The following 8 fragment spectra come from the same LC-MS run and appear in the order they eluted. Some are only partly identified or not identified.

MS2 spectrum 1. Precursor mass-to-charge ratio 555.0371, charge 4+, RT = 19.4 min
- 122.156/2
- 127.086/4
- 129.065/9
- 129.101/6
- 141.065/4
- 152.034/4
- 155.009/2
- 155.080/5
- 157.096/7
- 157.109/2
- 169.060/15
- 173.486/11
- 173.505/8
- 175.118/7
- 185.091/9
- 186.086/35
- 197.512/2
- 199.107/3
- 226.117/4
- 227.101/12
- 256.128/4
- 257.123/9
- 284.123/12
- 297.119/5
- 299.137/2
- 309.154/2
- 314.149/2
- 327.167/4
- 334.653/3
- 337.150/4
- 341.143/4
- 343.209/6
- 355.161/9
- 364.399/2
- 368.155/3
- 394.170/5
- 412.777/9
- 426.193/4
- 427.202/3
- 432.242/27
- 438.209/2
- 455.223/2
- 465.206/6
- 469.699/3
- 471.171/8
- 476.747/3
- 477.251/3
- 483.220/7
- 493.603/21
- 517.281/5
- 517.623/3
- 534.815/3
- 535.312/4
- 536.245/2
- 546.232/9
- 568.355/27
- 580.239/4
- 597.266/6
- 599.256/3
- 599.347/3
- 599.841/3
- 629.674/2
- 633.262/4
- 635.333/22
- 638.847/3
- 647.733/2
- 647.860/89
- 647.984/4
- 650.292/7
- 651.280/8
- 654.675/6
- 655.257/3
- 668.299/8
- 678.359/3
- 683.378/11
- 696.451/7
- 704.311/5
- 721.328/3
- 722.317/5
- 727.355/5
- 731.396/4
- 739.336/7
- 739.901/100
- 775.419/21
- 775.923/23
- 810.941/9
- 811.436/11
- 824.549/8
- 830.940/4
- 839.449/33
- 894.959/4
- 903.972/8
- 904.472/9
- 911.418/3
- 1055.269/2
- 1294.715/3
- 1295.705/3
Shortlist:
1. GQAGPEGAAP(ox)APEEDKKPKPAR: 0.90
Residues the ladder does not order: G1-Q2, P12-E13, E14-D15, P18-K19, P20-A21
Peak labels: 127.086 [int GP-CO] | 129.065 [int AG] | 155.080 [int GP] | 157.096 [int AP(ox)-CO] | 157.109 [y1-H2O] | 169.060 [b2-NH3] | 175.118 [y1] | 185.091 [int AP(ox)] | 186.086 [b2] | 199.107 [int PE-CO] | 226.117 [int AGP] | 227.101 [int PE] | 256.128 [int AAP(ox)] | 257.123 [b3] | 284.123 [int GPE] | 297.119 [b4-NH3] | 314.149 [b4] | 327.167 [int AAP(ox)A] | 341.143 [int GPEG] | 343.209 [y3] | 355.161 [int AGPE] | 394.170 [b5-NH3] | 412.777 [y7 2+] | 432.242 [y11 3+] | 471.171 [int PEED] | 493.603 [y13 3+] | 517.281 [y14 3+] | 534.815 [y9 2+] | 535.312 [y9 2+ isotope] | 568.355 [y5] | 580.239 [b7-NH3] | 597.266 [b7] | 635.333 [y18 3+] | 647.860 [y11 2+] | 650.292 [b8-H2O] | 651.280 [b8-NH3] | 655.257 [int P(ox)APEED] | 668.299 [b8] | 683.378 [y12 2+] | 696.451 [y6] | 721.328 [b9-H2O] | 722.317 [b9-NH3] | 739.336 [b9] | 739.901 [y13 2+] | 775.419 [y14 2+] | 775.923 [y14 2+ isotope] | 810.941 [y15 2+] | 811.436 [y15 2+ isotope] | 824.549 [y7] | 830.940 [y16-NH3 2+] | 839.449 [y16 2+] | 894.959 [y17-H2O 2+] | 903.972 [y17 2+] | 904.472 [y17 2+ isotope] | 1294.715 [y11]

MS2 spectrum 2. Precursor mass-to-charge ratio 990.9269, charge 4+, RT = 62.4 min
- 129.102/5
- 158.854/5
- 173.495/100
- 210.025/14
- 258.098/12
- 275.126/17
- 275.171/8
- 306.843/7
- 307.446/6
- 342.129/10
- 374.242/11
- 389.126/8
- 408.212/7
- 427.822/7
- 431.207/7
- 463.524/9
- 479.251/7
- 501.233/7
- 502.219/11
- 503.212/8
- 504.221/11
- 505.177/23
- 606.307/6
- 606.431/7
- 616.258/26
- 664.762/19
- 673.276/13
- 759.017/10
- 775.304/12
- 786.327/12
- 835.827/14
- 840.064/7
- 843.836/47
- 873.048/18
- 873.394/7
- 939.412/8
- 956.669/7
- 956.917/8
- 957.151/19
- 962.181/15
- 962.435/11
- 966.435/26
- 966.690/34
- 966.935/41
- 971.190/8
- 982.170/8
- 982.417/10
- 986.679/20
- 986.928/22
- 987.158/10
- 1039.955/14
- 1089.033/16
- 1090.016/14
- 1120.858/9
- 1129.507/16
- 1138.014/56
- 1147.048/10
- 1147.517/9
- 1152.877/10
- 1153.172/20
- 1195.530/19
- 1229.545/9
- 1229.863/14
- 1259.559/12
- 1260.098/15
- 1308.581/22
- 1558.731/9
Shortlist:
1. HHDDPEKEQDNPEDPVNSPY(ph)SSRESNVDIAASSSK: 0.70
2. HHDDPEKEQDNPEDPVNSPYSSRES(ph)NVDIAASSSK: 0.05
The peaks do not settle the modification site.
Peak labels (top candidate): 129.102 [y1-H2O] | 275.126 [b2] | 342.129 [int DPE] | 408.212 [y4] | 479.251 [y5] | 501.233 [int KEQD] | 505.177 [b4] | 616.258 [b10 2+] | 664.762 [b11-NH3 2+] | 673.276 [b11 2+] | 759.017 [y21 3+] | 786.327 [b13 2+] | 843.836 [b14 2+] | 939.412 [y17 2+] | 956.669 [y34 4+] | 956.917 [y34 4+ isotope] | 966.435 [p-H3PO4 4+] | 966.690 [p-H3PO4 4+ isotope] | 966.935 [p-H3PO4 4+ 2nd isotope] | 986.679 [p-NH3 4+] | 986.928 [p-NH3 4+ isotope] | 1039.955 [y19 2+] | 1129.507 [y21-NH3 2+] | 1138.014 [y21 2+] | 1195.530 [y22 2+] | 1229.545 [y33 3+] | 1308.581 [y24 2+]

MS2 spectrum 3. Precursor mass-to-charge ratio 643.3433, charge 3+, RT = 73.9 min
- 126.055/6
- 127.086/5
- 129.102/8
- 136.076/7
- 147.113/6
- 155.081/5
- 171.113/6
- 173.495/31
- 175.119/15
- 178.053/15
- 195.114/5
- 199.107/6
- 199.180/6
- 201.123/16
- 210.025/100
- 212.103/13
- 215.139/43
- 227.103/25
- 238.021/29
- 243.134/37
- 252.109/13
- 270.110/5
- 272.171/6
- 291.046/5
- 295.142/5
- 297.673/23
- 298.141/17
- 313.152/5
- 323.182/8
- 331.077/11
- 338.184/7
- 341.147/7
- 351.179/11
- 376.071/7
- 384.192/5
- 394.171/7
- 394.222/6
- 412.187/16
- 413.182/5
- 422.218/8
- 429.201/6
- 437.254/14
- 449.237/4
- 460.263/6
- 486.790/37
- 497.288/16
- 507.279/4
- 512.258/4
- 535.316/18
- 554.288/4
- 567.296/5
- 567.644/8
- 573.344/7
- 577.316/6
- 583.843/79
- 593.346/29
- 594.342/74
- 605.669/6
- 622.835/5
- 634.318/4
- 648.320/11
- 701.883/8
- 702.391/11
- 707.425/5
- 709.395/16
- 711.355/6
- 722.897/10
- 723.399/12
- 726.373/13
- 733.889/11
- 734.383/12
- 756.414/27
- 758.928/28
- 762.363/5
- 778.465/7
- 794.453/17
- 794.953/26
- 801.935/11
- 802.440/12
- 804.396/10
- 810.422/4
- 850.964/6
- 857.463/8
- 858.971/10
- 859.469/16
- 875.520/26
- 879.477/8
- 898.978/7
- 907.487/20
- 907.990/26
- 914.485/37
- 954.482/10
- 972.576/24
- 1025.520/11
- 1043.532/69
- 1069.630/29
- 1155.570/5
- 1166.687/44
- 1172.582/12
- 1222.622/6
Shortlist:
1. GGPEAVGGHPPPPALPPQPR: 0.99
Residues the ladder does not order: G7-H9, P17-Q18
Peak labels: 175.119 [y1] | 212.103 [b3] | 252.109 [int GGH] | 272.171 [y2] | 297.673 [y5 2+] | 298.141 [int PEA] | 313.152 [a4] | 341.147 [b4] | 351.179 [int VGGH] | 384.192 [a5] | 394.171 [b5-H2O] | 412.187 [b5] | 460.263 [int PPPPA] | 486.790 [y9 2+] | 497.288 [y4] | 535.316 [y10 2+] | 573.344 [int PPPPAL] | 577.316 [y5-NH3] | 583.843 [y11 2+] | 594.342 [y5] | 707.425 [y6] | 709.395 [y14 2+] | 758.928 [y15 2+] | 762.363 [b9] | 778.465 [y7] | 794.453 [y16 2+] | 794.953 [y16 2+ isotope] | 858.971 [y17 2+] | 859.469 [y17 2+ isotope] | 875.520 [y8] | 898.978 [y18-NH3 2+] | 907.487 [y18 2+] | 907.990 [y18 2+ isotope] | 972.576 [y9] | 1069.630 [y10] | 1166.687 [y11]

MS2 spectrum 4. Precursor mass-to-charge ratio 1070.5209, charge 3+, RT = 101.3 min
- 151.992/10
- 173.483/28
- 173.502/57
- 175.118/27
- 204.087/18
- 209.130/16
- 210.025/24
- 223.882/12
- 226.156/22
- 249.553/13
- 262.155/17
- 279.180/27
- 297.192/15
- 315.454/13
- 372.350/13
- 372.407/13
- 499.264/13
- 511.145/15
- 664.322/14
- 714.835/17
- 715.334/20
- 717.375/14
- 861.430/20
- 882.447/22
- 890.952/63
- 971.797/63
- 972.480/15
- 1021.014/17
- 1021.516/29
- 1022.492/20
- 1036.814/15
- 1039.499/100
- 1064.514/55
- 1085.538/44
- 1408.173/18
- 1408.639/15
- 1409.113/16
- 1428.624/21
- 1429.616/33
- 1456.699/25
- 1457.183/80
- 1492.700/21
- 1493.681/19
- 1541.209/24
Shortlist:
1. KPAPPQGSRPESTVSFNPYEPTGGPWGPDR picked at isotope +1: 0.60
Peak labels: 175.118 [y1] | 209.130 [b2-NH3] | 226.156 [b2] | 279.180 [b3-H2O] | 297.192 [b3] | 714.835 [y13 2+] | 715.334 [y13 2+ isotope] | 882.447 [b17-NH3 2+] | 890.952 [b17 2+] | 1021.014 [b19 2+] | 1021.516 [b19 2+ isotope] | 1039.499 [y10] | 1064.514 [p-NH3 3+] | 1085.538 [b20 2+] | 1408.173 [y26 2+] | 1456.699 [y27 2+]

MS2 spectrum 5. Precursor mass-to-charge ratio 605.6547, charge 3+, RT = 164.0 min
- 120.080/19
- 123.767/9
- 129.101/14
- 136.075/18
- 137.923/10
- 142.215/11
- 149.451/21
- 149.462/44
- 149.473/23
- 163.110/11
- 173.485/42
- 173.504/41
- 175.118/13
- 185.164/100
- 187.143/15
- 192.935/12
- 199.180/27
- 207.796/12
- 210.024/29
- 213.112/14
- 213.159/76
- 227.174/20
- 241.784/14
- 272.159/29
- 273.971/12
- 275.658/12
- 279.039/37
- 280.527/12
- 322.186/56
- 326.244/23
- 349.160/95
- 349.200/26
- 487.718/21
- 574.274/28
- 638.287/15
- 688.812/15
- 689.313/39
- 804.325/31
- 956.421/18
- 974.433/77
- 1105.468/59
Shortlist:
1. IVLLTGLMGIN(deam)DHDFR: 0.95
Residues the ladder does not order: I1-V2, G6-L7, G9-I10, N11-D12, H13-D14
Peak labels: 120.080 [imm(F)] | 175.118 [y1] | 185.164 [a2] | 199.180 [int LL-CO] | 213.159 [b2] | 227.174 [int LL] | 272.159 [int LTG] | 322.186 [y2] | 326.244 [b3] | 487.718 [y8 2+] | 574.274 [y4] | 638.287 [y11 2+] | 688.812 [y12 2+] | 804.325 [y6] | 956.421 [y8-H2O] | 974.433 [y8] | 1105.468 [y9]

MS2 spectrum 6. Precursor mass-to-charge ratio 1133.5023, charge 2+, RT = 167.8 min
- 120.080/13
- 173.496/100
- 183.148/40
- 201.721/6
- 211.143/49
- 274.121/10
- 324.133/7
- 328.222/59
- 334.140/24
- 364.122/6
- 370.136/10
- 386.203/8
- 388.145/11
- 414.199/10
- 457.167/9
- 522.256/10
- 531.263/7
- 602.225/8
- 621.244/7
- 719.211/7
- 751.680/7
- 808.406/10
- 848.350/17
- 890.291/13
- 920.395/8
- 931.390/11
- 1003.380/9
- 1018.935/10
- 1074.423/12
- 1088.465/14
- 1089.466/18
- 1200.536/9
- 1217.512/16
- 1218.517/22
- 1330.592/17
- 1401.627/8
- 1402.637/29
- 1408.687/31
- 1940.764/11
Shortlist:
1. GGTGDSYNLAIESAC(cam)TFGDPIV with a sodium ion in place of a proton (+21.982 Da) (unlocalised): 0.40
Peak labels: 120.080 [imm(F)] | 328.222 [y3] | 370.136 [b5-H2O] | 388.145 [b5] | 457.167 [b6-H2O] | 522.256 [y5] | 1088.465 [y10] | 1089.466 [y10 isotope] | 1217.512 [y11] | 1218.517 [y11 isotope] | 1330.592 [y12] | 1401.627 [y13]

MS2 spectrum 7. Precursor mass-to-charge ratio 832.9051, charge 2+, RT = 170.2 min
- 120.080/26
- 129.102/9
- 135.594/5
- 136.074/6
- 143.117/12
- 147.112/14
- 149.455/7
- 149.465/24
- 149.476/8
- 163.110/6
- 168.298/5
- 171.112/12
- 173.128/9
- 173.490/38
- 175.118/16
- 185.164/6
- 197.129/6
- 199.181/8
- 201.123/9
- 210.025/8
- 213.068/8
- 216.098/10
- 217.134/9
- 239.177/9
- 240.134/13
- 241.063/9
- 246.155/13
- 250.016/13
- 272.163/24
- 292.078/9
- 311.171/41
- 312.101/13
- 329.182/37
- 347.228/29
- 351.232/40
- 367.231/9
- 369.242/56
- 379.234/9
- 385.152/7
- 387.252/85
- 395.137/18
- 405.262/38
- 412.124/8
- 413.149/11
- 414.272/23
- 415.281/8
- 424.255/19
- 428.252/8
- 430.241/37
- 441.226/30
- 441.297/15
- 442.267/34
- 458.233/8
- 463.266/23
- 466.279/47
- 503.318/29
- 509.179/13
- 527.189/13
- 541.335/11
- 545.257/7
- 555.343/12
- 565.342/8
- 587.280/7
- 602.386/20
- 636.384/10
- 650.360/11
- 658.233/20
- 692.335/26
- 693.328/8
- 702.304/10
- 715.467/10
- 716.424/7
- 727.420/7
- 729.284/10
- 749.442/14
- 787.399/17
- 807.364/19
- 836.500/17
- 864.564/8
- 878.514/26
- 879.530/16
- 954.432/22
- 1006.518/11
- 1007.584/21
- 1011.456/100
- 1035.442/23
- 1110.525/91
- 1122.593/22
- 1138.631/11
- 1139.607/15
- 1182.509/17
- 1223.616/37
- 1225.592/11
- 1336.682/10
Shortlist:
1. C(pyrocam)PATNMEYLVGVSIK: 0.40
Peak labels: 129.102 [y1-H2O] | 136.074 [imm(Y)] | 147.112 [y1] | 213.068 [a2] | 241.063 [b2] | 312.101 [b3] | 347.228 [y3] | 385.152 [a4] | 395.137 [b4-H2O] | 413.149 [b4] | 503.318 [y5] | 509.179 [b5-H2O] | 527.189 [b5] | 602.386 [y6] | 658.233 [b6] | 715.467 [y7] | 1007.584 [y9] | 1336.682 [y12-NH3]

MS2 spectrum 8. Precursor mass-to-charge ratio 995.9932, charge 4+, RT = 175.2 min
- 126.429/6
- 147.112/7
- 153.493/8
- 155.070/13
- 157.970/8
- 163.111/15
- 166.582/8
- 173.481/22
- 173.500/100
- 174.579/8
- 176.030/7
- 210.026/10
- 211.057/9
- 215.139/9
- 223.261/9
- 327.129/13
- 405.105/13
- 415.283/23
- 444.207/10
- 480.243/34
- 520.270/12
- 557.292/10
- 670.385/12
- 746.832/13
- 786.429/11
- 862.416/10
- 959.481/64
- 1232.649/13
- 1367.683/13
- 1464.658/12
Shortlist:
1. ESQVLLTLTNPVENLTHVTLLEC(cam)DEGDPDNINSTAK picked at isotope +1: 0.60
Peak labels: 147.112 [y1] | 327.129 [b3-H2O] | 405.105 [int EC(cam)D] | 444.207 [b4] | 480.243 [y9 2+] | 520.270 [y5] | 557.292 [b5] | 670.385 [b6] | 862.416 [y8] | 959.481 [y9]

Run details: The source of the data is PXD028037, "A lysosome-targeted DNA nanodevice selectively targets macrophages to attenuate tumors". The sample analysed here came from Mus musculus. Enzymatic digestion was performed using trypsin. Instrument used: Orbitrap Fusion Lumos. Fragmentation used: HCD.